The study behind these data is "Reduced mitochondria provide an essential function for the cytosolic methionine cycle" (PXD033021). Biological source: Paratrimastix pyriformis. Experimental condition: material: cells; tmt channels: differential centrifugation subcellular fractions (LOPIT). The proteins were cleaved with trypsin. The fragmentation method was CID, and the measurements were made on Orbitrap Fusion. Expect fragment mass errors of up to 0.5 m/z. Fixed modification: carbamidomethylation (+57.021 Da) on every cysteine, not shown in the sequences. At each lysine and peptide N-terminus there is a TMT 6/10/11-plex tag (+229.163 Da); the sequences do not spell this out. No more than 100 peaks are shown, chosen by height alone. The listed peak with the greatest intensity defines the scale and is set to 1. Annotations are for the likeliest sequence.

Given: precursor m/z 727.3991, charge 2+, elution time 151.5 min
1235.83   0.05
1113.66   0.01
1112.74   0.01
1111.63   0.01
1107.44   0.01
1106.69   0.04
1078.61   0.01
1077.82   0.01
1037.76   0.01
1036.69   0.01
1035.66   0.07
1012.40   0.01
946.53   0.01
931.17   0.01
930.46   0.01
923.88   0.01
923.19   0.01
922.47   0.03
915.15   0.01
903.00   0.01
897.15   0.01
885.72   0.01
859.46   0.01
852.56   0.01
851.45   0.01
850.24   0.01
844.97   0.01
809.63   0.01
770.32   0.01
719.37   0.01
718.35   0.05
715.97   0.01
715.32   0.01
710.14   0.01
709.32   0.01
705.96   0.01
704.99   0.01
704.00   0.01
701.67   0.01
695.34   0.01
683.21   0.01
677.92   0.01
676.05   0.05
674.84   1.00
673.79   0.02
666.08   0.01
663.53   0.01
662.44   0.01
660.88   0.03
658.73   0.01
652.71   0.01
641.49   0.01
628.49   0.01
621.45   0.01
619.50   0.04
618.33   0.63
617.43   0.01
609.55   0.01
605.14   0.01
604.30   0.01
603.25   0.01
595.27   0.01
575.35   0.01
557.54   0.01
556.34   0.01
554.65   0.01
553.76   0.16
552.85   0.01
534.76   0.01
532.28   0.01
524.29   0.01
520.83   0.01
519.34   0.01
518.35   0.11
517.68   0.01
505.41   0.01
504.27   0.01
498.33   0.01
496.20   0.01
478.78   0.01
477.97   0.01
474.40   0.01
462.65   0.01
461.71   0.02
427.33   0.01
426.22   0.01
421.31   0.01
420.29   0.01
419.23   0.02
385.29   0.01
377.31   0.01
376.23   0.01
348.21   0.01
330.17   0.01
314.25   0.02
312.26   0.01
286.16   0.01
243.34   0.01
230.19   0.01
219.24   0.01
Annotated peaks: [(518.35, "b7^2+"), (718.35, "precursor-18^2+"), (922.47, "b6"), (1035.66, "b7"), (1036.69, "b7 M+1"), (1106.69, "b8"), (1235.83, "b9")]
Suggested sequence: FFAQQALAEIS - 0.90
Chemical formula: C65[13C]4H105N14[15N]O19
Share of listed intensity explained: 14%
Cleavages seen: 4 of 10
From protein: Serine/threonine-protein phosphatase 2A 65 kDa regulatory subunit A beta (PAPYR_3835, A0ABQ8ULQ0)
Organism: Paratrimastix pyriformis
Measured neutral mass: 1452.784 Da
Residues the ladder does not order: F1-A6, I10-S11